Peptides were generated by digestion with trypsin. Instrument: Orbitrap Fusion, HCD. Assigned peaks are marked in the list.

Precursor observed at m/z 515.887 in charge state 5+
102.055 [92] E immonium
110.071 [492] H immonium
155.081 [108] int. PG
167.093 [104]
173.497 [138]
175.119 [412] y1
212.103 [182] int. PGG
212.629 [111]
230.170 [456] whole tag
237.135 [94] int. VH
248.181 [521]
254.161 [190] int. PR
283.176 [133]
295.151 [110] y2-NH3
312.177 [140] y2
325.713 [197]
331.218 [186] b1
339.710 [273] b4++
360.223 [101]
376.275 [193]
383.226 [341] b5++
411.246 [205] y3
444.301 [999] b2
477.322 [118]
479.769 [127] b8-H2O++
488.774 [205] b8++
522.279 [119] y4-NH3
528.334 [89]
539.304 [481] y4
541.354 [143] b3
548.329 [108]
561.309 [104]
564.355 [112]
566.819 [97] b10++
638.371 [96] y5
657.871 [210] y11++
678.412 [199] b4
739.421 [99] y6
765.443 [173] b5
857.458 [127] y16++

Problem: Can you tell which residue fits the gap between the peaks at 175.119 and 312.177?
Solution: Gap: 137.058 | Match: histidine (H) | Residue mass: 137.059

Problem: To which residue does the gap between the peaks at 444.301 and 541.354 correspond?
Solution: The distance between the peaks is 97.053, which fits the residue mass of proline (P), 97.053.

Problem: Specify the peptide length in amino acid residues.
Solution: It has 22 residues.

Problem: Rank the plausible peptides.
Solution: [TMT6plex]-TLPHSPGGVGEPRPPQTVQVHR [0.99]

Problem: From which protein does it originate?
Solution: Myomesin-3 (MYOM3, A0A4X1VZ22), residues 2 to 23; it is shared, with other genes numbering 1.